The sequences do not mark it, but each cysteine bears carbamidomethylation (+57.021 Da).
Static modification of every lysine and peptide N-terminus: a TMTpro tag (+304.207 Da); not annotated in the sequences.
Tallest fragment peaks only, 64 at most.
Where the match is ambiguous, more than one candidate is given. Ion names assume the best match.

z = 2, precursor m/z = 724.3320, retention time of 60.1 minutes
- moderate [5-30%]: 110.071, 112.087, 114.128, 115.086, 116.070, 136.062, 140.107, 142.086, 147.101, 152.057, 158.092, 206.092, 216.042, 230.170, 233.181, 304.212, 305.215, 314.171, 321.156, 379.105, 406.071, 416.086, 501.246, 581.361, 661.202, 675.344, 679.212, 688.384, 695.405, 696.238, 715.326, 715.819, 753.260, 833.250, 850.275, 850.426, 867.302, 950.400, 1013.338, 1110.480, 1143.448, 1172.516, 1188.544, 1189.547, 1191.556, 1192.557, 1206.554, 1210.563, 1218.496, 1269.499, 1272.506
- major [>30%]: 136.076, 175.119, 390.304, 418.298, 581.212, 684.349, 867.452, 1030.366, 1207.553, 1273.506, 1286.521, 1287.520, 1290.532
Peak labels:
y1 +R: 175.119
y3 +Y[Phospho]Y: 581.212
y4 +D: 696.238
y5 +G: 753.260
y6 +N: 867.302
y7 +Y: 1030.366
b1 +I: 418.298
b2 +Y: 581.361
b3 +N: 695.405
b5 +GD: 867.452
b6 +Y[Phospho]: 1110.480
y1-NH3: 158.092
y2-NH3: 321.156
y4-NH3: 679.212
y6-NH3: 850.275
y7-NH3: 1013.338
b5-NH3: 850.426
a1: 390.304
precursor-H3PO4(2+): 675.344
precursor-H2O(2+): 715.326
precursor-NH3(2+): 715.819
internal-GDY[Phospho]: 416.086
Imm-R-NH3: 112.087
Imm-Y: 136.076
Imm-Y(ph): 216.042
whole tag: 305.215
Match: IYNGDY[Phospho]YR
Match probability: 0.98
Modified residues: phosphorylation on Y6 | Molecular formula: C57[13C]7H92N13[15N]2O21P | Share of listed intensity explained: 43% | Bonds covered: 7 of 7 | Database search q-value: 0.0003 | Source protein: Tyrosine-protein kinase receptor UFO (AXL, P30530) | Neutral mass: 1446.649 Da | Stretches of unproven order: none

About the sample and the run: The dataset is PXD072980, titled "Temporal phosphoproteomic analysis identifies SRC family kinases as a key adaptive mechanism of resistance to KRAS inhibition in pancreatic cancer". Derived from Homo sapiens. The sample: material: pancreatic cancer cells. Protein cleavage by trypsin. Measured on Orbitrap Exploris 480 (HCD).